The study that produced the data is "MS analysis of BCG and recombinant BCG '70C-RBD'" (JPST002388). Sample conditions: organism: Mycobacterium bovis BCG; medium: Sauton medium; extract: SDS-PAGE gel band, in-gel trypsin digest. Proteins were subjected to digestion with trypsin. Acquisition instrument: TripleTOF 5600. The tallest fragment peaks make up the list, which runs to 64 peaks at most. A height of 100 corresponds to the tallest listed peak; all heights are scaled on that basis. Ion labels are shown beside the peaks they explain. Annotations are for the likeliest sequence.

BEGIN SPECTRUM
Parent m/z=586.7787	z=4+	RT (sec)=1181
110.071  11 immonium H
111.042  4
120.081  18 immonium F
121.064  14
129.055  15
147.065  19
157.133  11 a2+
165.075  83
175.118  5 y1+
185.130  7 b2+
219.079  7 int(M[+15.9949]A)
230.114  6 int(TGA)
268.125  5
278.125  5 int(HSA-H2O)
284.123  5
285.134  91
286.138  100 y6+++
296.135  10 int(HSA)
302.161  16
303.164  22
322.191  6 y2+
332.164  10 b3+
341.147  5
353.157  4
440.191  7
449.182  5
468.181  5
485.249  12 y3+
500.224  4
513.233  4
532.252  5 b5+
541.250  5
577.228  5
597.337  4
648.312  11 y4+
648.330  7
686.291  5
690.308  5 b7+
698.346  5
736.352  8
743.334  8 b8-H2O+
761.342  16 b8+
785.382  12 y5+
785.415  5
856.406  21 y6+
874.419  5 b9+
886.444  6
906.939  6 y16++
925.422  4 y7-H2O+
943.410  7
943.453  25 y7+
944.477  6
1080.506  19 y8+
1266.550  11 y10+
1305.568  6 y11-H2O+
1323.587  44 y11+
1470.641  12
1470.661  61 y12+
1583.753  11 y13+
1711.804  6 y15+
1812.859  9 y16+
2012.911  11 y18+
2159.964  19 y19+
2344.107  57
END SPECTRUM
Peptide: ALM[+15.9949]AETGAIFGGEHSAHYYFR (prob. 90%)
Molecular formula: C106H150N28O31S
Calculated monoisotopic mass: 2343.0743 Da
Error: +4.9 ppm
Intensity explained: 54%